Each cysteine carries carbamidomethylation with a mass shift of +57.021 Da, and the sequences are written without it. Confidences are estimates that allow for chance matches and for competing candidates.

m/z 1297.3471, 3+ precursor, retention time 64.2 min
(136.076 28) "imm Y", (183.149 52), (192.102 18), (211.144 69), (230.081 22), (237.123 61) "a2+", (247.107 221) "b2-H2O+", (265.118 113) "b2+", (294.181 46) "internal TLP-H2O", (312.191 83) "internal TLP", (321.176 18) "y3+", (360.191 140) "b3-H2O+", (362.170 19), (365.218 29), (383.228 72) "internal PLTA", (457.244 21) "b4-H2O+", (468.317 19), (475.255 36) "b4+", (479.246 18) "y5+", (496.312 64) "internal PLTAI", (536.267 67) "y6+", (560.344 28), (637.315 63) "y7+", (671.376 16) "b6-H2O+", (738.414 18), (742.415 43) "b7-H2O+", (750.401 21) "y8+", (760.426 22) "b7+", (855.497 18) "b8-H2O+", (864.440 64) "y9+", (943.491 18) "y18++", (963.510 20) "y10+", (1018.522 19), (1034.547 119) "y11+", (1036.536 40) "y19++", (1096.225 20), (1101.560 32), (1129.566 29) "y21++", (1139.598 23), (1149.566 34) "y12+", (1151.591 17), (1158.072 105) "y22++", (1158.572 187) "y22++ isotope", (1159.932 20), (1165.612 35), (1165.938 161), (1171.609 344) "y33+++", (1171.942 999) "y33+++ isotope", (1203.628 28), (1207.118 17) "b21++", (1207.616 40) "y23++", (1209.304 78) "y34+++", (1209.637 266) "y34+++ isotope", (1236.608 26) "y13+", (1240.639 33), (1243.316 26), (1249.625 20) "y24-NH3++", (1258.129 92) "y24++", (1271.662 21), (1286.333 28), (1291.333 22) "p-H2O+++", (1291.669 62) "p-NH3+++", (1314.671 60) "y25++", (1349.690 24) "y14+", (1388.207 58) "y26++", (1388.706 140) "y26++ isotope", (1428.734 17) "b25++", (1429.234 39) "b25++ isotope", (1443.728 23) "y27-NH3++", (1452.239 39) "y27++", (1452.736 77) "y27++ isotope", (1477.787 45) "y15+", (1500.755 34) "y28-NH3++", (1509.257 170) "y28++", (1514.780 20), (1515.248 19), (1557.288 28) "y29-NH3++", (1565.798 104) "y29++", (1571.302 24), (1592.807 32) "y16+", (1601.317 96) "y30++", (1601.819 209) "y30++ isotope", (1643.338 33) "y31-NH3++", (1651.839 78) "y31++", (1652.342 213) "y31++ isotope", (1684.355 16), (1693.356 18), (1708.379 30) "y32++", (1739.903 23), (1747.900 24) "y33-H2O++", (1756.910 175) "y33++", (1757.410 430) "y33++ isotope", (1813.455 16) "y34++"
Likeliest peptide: YTLPLTAINQFLTVGGEWRHDKLSDAVNLTGGTSSK, probability 99%
Theoretical neutral mass: 3889.0010 Da; Mass error: +4.7 ppm; Measured neutral mass: 3889.019 Da; Order not fixed by the main ion series: Y1-T2, G16-E17, R19-H20, G32-T33, S34-K36

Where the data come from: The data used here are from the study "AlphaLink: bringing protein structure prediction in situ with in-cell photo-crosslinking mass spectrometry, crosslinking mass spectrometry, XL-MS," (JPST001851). In terms of species, the sample is from Escherichia coli. Recorded for this sample: run type: fraction series; strain: K12; material: cells; treatment: photo-leucine labelling and in-cell UV crosslinking; dose: 0.75 mM photo-leucine; time: 22 h growth; medium: M9 minimal medium with 0.2% glucose; extract: membrane fraction, crosslinked peptides enriched by SCX and SEC; fraction: SCX20_SEC6. Proteins were cut into peptides with trypsin. The data come from Orbitrap Fusion Lumos.